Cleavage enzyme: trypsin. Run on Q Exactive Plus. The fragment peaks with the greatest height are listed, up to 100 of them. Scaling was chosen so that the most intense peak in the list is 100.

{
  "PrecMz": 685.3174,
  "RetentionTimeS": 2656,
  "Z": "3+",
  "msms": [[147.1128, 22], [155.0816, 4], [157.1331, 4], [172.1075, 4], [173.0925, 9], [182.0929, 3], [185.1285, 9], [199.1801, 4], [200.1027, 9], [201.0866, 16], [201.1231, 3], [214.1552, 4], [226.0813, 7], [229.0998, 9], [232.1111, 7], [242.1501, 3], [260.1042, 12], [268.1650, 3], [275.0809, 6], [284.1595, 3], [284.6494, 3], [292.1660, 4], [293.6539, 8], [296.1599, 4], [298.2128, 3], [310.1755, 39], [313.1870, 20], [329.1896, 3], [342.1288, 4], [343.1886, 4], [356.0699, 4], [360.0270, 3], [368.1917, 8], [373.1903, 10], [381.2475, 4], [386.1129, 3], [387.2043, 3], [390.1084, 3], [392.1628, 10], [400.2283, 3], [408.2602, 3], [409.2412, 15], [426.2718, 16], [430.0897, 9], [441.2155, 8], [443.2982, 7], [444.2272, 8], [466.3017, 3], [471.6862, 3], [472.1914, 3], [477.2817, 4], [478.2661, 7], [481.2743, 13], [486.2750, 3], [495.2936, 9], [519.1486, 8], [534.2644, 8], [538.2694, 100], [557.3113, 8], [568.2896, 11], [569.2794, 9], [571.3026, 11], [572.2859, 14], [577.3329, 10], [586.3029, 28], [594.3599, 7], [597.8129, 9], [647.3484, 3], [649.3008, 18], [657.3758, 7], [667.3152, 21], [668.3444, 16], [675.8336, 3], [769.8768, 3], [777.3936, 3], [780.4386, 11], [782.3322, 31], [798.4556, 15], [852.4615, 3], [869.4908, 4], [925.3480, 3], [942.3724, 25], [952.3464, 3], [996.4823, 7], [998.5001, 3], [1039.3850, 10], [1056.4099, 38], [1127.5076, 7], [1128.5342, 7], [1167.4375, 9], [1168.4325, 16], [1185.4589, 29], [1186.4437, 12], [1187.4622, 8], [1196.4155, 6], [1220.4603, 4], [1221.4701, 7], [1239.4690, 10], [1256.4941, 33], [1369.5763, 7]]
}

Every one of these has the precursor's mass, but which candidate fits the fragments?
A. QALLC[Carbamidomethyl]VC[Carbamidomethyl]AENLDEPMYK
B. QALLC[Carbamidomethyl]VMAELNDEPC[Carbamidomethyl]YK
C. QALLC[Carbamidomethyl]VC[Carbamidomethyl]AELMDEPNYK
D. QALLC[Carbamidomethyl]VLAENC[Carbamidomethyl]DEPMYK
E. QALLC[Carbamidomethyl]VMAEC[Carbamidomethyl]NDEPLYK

QALLC[Carbamidomethyl]VLAENC[Carbamidomethyl]DEPMYK, candidate D.

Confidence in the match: 0.99
Marked peaks: 147.1128: y1 | 157.1331: int AL-CO | 172.1075: a2 | 173.0925: int AE-CO | 182.0929: b2-H2O | 185.1285: int AL | 200.1027: b2 | 201.0866: int AE | 229.0998: int PM | 232.1111: int C[Carbamidomethyl]V-CO | 260.1042: int C[Carbamidomethyl]V | 275.0809: int NC[Carbamidomethyl] | 292.1660: y2-H2O | 296.1599: b3-NH3 | 298.2128: int ALL | 310.1755: y2 | 313.1870: b3 | 342.1288: int DEP | 373.1903: int LC[Carbamidomethyl]V | 387.2043: int LLC[Carbamidomethyl] | 390.1084: int NC[Carbamidomethyl]D | 392.1628: int PMY | 408.2602: b4-H2O | 409.2412: b4-NH3 | 426.2718: b4 | 441.2155: y3 | 444.2272: int C[Carbamidomethyl]VLA | 471.6862: y7++ | 472.1914: y7++ isotope | 486.2750: int LLC[Carbamidomethyl]V | 519.1486: int ENC[Carbamidomethyl]D | 538.2694: y4 | 568.2896: b5-H2O | 569.2794: b5-NH3 | 586.3029: b5 | 649.3008: y5-H2O | 667.3152: y5 | 668.3444: b6-NH3 | 780.4386: b7-H2O | 782.3322: y6 | 798.4556: b7 | 852.4615: b8-NH3 | 869.4908: b8 | 925.3480: y7-NH3 | 942.3724: y7 | 1039.3850: y8-NH3 | 1056.4099: y8 | 1167.4375: y9-H2O | 1168.4325: y9-NH3 | 1185.4589: y9 | 1239.4690: y10-NH3 | 1256.4941: y10 | 1369.5763: y11